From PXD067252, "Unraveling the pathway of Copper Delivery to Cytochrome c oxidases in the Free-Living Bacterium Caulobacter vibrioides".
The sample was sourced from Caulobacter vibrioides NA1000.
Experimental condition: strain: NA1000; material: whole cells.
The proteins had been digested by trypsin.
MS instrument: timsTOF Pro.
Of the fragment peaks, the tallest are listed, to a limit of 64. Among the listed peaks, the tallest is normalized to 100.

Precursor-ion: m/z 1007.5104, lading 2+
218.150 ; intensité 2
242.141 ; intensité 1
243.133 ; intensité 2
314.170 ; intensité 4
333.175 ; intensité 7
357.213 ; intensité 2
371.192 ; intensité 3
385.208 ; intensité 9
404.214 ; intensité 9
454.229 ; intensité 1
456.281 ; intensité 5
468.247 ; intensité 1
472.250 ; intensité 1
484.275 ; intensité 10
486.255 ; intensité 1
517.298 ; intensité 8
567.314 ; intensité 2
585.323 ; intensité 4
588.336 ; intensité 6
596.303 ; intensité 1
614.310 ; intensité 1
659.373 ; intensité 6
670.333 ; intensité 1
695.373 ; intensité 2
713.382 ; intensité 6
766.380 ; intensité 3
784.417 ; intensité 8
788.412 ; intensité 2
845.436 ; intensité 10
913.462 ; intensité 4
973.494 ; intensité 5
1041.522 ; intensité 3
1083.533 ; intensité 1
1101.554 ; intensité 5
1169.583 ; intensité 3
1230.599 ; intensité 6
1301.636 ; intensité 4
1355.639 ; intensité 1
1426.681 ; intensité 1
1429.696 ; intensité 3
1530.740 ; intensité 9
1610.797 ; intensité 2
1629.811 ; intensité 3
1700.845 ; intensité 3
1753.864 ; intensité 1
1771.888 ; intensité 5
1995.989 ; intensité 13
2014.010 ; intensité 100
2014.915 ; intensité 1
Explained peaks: 218.150 -> y2 +AK, 333.175 -> y3 +D, 404.214 -> y4 +A, 517.298 -> y5 +L, 588.336 -> y6 +A, 659.373 -> y7 +A, 1355.639 -> b14, 1426.681 -> b15 +A, 1610.797 -> b17 +AL, 2014.010 -> precursor
Candidate: AGLADDAADLANEKAALADAK (90%)
Modified residues: none; Precursor mass error: +2.4 ppm; Explained intensity: 48%; Bond coverage: 6 of 20; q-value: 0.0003; Protein match: Uncharacterized protein (CA606_18250, A0A290MPV0); Position in protein: 249-269; Taxon: Caulobacter vibrioides; Measured neutral mass: 2013.006 Da; Residues whose order the peaks leave open: A1-K14, A20-K21